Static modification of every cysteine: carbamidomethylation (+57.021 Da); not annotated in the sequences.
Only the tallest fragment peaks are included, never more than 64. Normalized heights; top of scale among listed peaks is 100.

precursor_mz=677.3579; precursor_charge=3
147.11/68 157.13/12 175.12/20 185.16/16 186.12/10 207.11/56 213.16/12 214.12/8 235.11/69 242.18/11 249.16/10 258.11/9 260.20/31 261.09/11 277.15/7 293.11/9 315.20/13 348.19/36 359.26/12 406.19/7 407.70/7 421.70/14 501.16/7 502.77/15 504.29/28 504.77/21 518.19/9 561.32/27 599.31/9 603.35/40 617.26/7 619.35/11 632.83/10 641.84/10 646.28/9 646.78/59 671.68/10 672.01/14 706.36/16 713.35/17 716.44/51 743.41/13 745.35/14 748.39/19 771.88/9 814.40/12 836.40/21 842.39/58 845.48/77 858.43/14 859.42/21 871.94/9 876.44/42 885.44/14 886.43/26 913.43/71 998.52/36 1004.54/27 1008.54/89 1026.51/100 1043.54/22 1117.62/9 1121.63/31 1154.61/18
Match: ALREENEALKQEMEVIK (high)
PTMs: none
Chemical formula: C86H148N24O30S
Monoisotopic mass: 2029.0514 Da
Backbone bonds with an ion: 12 of 16
Protein: Kinectin 1 (KTN1, A0A671USX8)
Residues: 758-774
Order taken from the database: A1-E5
Peak assignments: 147.11 [y1+], 157.13 [a2+], 185.16 [internal VI-CO], 213.16 [internal VI], 242.18 [y2-H2O+], 258.11 [internal QE], 260.20 [y2+], 261.09 [internal EM], 359.26 [y3+], 421.70 [b7++], 502.77 [y8++], 518.19 [internal QEME], 599.31 [b5+], 619.35 [y5+], 632.83 [b11-H2O++], 641.84 [b11++], 671.68 [prec-NH3+++], 672.01 [prec-NH3+++ M+1], 706.36 [b12++], 713.35 [b6+], 748.39 [y6+], 771.88 [b13++], 814.40 [a7+], 836.40 [b14++], 842.39 [b7+], 858.43 [y7-H2O+], 859.42 [y7-NH3+], 876.44 [y7+], 885.44 [a8+], 913.43 [b8+], 998.52 [a9+], 1004.54 [y8+], 1026.51 [b9+], 1117.62 [y9+], 1154.61 [b10+]

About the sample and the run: The specimen is from Sparus aurata. Experimental condition: material: skin mucus; treatment: hypoxia. The sample was digested using trypsin. For these measurements the instrument was Q Exactive.